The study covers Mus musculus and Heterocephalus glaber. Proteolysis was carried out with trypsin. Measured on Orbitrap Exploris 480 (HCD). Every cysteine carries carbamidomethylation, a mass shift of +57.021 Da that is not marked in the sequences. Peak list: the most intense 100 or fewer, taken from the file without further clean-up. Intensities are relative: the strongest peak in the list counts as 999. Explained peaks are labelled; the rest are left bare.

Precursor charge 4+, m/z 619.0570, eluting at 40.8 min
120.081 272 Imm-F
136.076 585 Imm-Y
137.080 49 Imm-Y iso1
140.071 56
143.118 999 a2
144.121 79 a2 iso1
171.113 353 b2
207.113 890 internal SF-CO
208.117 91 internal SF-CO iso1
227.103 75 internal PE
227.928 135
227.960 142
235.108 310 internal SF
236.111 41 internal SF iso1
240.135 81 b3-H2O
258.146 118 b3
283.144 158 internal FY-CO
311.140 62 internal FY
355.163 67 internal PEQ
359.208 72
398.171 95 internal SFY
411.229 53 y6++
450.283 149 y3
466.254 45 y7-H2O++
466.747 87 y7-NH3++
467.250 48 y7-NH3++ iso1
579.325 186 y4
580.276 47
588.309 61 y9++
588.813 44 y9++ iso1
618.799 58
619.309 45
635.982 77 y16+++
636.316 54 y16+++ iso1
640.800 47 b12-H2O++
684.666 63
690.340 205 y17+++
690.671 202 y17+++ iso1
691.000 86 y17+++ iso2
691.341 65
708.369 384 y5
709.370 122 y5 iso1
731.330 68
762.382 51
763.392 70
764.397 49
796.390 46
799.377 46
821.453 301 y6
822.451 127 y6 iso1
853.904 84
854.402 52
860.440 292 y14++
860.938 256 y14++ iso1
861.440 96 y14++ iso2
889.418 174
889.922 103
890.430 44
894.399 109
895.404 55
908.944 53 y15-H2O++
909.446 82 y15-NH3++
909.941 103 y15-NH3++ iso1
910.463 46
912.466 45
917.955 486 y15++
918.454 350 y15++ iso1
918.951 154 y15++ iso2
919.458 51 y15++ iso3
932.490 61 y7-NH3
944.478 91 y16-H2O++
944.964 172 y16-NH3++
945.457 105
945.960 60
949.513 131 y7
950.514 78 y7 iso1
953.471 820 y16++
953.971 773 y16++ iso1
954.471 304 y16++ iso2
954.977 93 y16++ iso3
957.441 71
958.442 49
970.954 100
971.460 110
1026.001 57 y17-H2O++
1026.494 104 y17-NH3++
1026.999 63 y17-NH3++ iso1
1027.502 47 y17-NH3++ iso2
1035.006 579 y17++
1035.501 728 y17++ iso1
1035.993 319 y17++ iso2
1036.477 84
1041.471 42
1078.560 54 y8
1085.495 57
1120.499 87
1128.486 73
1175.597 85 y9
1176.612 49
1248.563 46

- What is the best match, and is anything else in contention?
  GLSFYADTERASPEQLEEFRK
Confidence: 99%

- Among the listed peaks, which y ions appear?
  y3, y4, y5, y6, y7, y8, y9, y14, y15, y16 and y17.